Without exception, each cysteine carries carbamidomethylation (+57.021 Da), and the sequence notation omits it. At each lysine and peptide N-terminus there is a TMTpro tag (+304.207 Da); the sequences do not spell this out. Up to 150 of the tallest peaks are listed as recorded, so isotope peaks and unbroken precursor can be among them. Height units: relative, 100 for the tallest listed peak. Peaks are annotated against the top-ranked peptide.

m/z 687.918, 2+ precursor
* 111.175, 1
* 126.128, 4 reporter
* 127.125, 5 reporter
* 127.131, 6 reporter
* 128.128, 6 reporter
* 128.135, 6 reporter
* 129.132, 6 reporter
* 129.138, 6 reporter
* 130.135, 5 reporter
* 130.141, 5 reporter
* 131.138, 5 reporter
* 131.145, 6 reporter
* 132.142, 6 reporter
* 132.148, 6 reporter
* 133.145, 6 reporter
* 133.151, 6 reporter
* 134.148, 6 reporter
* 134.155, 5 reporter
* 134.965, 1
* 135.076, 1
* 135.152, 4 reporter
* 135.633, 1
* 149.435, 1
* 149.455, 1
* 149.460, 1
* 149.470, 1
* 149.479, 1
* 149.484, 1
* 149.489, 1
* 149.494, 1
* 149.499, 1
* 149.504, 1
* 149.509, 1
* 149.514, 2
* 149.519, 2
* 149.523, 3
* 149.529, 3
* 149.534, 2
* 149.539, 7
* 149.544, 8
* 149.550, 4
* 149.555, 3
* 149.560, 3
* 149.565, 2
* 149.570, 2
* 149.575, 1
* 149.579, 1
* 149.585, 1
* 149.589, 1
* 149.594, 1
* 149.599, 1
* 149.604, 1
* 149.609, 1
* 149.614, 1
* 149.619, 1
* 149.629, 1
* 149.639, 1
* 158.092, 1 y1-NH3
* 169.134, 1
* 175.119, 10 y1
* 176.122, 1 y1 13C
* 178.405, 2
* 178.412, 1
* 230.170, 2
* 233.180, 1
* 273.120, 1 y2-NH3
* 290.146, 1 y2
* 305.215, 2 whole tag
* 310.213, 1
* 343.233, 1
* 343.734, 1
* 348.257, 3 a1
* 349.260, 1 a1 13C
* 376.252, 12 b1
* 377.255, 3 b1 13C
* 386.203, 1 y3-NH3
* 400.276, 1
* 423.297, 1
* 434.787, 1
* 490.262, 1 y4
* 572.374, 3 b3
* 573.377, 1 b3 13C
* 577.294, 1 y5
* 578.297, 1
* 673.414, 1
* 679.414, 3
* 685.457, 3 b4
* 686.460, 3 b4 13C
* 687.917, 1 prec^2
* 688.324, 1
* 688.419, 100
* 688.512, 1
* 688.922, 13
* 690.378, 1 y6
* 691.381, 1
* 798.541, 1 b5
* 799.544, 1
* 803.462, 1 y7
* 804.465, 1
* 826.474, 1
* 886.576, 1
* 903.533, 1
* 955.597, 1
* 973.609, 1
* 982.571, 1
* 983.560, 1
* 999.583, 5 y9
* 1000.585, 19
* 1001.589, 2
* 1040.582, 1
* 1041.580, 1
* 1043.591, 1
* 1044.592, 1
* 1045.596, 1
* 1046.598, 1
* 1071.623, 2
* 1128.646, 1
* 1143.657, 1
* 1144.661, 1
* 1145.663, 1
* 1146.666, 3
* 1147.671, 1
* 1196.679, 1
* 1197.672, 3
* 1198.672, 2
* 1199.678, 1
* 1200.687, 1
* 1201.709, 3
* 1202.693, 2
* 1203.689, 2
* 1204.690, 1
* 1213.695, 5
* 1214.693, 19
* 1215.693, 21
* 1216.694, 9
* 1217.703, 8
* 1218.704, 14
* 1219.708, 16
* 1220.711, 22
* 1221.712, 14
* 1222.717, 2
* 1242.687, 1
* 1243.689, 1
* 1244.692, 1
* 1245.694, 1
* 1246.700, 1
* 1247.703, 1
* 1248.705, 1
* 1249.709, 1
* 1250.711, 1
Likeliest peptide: APVLLSSLDR
Estimated confidence: 99%
Chemical formula: C55[13C]7H108N14[15N]2O18
Theoretical neutral mass: 1373.8203 Da
Explained intensity: 28%
Bond coverage: 7 of 9
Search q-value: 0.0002
Protein match: Prostaglandin F2 receptor negative regulator (PTGFRN, Q9P2B2)
Location: 742-751
Species: Homo sapiens
Precursor neutral mass: 1373.821 Da

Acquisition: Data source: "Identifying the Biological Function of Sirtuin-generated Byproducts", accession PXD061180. Sample: Homo sapiens. The digest was prepared with trypsin. For these measurements the instrument was Orbitrap Fusion Lumos and fragmentation was done by HCD.